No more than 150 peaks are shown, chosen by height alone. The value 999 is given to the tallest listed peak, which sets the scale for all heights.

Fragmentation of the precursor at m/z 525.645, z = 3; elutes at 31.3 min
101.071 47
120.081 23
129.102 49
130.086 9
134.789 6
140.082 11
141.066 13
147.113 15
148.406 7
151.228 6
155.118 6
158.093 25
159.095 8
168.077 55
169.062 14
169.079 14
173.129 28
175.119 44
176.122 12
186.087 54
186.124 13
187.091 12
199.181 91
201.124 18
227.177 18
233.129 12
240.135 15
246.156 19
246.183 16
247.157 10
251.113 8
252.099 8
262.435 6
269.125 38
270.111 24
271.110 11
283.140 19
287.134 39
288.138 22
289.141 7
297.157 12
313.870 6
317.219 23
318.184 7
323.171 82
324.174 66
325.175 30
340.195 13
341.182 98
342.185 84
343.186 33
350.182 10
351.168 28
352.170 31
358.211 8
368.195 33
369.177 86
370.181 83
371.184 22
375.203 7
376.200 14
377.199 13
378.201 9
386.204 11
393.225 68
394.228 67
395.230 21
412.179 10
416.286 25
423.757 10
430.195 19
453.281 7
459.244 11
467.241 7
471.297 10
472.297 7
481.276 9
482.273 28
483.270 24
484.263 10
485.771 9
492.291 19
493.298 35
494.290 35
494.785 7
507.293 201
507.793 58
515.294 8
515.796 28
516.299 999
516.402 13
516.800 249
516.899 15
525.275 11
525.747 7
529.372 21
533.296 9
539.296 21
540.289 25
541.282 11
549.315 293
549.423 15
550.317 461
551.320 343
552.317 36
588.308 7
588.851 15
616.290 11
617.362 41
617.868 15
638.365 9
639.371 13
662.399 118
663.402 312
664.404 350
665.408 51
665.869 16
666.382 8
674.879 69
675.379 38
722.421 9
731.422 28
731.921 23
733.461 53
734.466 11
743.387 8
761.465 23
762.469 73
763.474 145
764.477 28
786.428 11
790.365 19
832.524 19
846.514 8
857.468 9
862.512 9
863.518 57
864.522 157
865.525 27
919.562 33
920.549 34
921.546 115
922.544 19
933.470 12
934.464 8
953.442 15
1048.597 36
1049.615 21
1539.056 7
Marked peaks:
| m/z | ion |
|---|---|
| 147.113 | y1 |
| 246.183 | y2 |
| 317.219 | y3 |
| 416.286 | y4 |
| 529.372 | y5 |
| 733.461 | y7 |
| 832.524 | y8 |
| 919.562 | y9 |
| 1048.597 | y10 |
| 588.851 | y11++ |
| 617.362 | y12++ |
| 674.879 | y13++ |
| 731.422 | y14++ |
| 227.177 | b2 |
| 743.387 | b7 |
| 129.102 | y1-H2O |
| 130.086 | y1-NH3 |
| 515.796 | y10-H2O++ |
| 516.299 | y10-NH3++ |
| 665.869 | y13-H2O++ |
| 722.421 | y14-H2O++ |
| 199.181 | a2 |
| 318.184 | internal GFL |
| 430.195 | internal DGKE |
| 120.081 | immonium F |
| 516.800 | y10-NH3++ isotope |
| 617.868 | y12++ isotope |
| 675.379 | y13++ isotope |
| 731.921 | y14++ isotope |
| 734.466 | y7 isotope |
Candidate peptides:
1. IIDGKESVGFLVAVK (0.99)
Mods: none; Theoretical neutral mass: 1573.9079 Da; Share of listed intensity explained: 29%; Bond coverage: 13 of 14; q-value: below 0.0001; Protein's organism: Cellulophaga lytica; Neutral mass: 1573.913 Da; Residues the ladder does not order: G9-F10
Apparently also in the isolation window: QGTVLGVFAR/2 at m/z 524.30, with y1 175.119, b2 186.087, y2 246.156, b3 287.134, b4 386.204, y3 393.225, y4 492.291, y5 549.315, y6 662.399, y7 761.465, y8 862.512

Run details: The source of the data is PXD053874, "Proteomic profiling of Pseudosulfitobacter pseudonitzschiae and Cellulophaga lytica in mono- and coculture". The study covers Cellulophaga lytica and Pseudosulfitobacter pseudonitzschiae. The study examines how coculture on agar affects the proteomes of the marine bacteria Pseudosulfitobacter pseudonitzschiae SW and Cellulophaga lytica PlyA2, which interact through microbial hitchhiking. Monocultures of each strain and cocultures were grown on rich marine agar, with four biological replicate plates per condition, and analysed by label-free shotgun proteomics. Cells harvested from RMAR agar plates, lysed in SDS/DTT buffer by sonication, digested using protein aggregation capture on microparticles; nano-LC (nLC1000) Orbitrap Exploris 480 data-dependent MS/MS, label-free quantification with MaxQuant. Sample details: material: cells from agar colonies; medium: RMAR agar (1.2% agar). Proteins were proteolysed with trypsin. The mass spectrometer used was Orbitrap Exploris 480, with HCD as the fragmentation method.